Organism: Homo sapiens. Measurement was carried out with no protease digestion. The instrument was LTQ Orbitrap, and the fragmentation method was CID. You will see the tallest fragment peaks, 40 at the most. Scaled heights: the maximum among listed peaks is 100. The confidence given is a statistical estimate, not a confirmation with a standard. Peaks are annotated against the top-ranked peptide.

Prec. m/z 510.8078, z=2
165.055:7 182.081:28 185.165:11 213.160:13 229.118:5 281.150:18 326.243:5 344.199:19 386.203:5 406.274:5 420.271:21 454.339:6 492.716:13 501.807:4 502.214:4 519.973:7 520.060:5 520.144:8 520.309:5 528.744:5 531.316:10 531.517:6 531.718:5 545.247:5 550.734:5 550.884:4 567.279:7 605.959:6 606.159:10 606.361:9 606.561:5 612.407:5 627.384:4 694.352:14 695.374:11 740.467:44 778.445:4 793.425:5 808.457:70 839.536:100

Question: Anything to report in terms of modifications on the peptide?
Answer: No, none.

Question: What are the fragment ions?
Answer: 839.536 -> b8; 808.457 -> y7; 740.467 -> b7; 182.081 -> y1; 420.271 -> b8^2+; 281.150 -> y2; 213.160 -> b2; 185.165 -> a2; 695.374 -> y6; 567.279 -> y5; 454.339 -> b4; 326.243 -> b3; 386.203 -> internal GTQV; 612.407 -> b6; 501.807 -> precursor-H2O^2+

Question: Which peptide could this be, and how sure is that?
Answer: VIIKGTQVY
Reliability: very high, 99%
Alternatives: none

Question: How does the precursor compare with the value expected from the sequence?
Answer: Error -0.5 ppm vs. calculated m/z 510.8080.

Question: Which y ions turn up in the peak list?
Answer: y1, y2, y5, y6 and y7.